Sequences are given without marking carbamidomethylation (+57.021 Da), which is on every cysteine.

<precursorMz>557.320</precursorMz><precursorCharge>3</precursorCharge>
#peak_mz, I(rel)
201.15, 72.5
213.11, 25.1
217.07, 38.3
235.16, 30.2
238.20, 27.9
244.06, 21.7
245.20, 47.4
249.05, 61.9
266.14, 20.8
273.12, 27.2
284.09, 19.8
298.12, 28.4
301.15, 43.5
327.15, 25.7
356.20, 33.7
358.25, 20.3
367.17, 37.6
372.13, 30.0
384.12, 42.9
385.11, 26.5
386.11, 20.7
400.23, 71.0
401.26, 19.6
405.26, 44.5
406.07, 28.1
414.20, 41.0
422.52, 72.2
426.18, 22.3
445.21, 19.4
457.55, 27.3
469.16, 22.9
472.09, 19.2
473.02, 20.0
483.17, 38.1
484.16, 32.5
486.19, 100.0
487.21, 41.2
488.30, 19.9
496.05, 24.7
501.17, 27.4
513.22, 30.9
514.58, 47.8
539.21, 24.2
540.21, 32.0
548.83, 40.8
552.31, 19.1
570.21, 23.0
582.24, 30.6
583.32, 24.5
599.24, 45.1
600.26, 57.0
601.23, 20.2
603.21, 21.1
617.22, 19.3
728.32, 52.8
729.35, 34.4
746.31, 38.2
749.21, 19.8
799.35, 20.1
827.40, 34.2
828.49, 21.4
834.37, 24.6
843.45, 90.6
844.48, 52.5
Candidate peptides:
1) NREISKVPFLPVDR, near certain, 99%
Modified residues: none | Formula: C75H124N22O21 | Matched intensity: 32% | Protein match: 3-oxo-glucose-6-phosphate:glutamate aminotransferase (ntdA, O07566) | Position in protein: 61-74 | Observed mass: 1668.938 Da
Identified fragments:
ion	m/z
y4	486.19
y7	843.45
b5	600.26
b6	728.32
y7 M+1	844.48
y5	599.24
y4 M+1	487.21
b7 2+	414.20
y6	746.31
b7	827.40
b4	513.22
b5-H2O or y5-NH3	582.24
a3	372.13
y4-NH3	469.16
b7 M+1	828.49
b5 M+1	601.23

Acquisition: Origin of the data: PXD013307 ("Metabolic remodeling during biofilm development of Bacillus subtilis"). Origin (species): Bacillus subtilis subsp. subtilis NCIB 3610 = ATCC 6051 = DSM 10. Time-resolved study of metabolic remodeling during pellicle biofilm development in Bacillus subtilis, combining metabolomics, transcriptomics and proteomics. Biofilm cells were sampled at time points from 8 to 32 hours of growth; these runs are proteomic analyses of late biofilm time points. The sample: strain: NCIB 3610; material: pellicle biofilm cells; time: 28 h. Enzyme: trypsin. Fragmentation was done with HCD. Fragment m/z values are accurate only to about 0.5.